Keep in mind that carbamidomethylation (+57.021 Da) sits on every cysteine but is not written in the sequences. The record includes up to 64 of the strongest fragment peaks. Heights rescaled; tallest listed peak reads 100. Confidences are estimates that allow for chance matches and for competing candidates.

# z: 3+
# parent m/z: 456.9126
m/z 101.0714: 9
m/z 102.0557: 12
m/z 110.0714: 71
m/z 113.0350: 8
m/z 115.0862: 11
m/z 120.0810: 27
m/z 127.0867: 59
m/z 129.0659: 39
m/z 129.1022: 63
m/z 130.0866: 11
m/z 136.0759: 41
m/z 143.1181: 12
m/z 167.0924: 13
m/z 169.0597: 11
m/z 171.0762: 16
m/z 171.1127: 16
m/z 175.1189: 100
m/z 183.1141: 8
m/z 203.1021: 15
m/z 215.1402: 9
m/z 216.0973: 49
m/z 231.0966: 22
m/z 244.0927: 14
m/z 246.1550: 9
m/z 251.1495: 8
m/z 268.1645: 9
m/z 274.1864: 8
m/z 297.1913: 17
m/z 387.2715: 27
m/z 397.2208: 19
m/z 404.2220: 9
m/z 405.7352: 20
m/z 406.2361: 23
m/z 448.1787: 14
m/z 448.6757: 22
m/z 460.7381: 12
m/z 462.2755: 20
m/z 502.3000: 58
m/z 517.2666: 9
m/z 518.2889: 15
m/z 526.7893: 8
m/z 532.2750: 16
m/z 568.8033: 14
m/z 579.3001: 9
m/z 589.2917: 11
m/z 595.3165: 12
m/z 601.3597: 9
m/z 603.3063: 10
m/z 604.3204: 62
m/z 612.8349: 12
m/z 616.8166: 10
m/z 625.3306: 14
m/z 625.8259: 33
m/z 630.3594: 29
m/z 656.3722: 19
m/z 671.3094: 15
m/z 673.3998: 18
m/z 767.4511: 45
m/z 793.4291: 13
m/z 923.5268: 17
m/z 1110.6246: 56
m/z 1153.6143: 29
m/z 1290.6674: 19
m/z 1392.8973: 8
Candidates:
1. TNTELHK[Carbamyl]DLVR (90%)
Modifications: carbamylation on K7; Error: +0.2 ppm; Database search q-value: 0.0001; From protein: Biotin carboxylase (accC, P37798); Position in protein: 416-426; Taxon: Pseudomonas aeruginosa; Measured neutral mass: 1367.716 Da; Stretches of unproven order: T1-N2
What each peak is: 175.1189 -> y1 | 110.0714 -> imm H | 502.3000 -> y4 | 216.0973 -> b2 | 625.8259 -> y10-NH3++ | 1153.6143 -> y9 | 387.2715 -> y3 | 405.7352 -> y6++ | 462.2755 -> y7++ | 656.3722 -> y5-NH3 | 397.2208 -> y6-NH3++ | 673.3998 -> y5 | 923.5268 -> y7 | 518.2889 -> y8-NH3++ | 625.3306 -> y10-H2O++ | 568.8033 -> y9-NH3++ | 793.4291 -> y6-NH3 | 102.0557 -> imm E | 589.2917 -> b10-NH3++ | 274.1864 -> y2 | 526.7893 -> y8++

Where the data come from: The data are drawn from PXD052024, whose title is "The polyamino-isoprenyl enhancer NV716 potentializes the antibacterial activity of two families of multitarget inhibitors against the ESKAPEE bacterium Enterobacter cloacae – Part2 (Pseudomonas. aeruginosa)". The material is from Pseudomonas aeruginosa BWHPSA046. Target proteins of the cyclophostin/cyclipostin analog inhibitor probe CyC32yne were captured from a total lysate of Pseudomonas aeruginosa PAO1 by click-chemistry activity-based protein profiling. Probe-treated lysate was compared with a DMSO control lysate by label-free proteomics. Sample conditions: strain: PAO1; material: total cell lysate; extract: streptavidin enrichment of desthiobiotin-clicked proteins. Protease for the digest: trypsin. MS/MS acquired on Q Exactive Plus. Processing: isotope clusters collapsed and converted to charge 1; other peaks left as measured.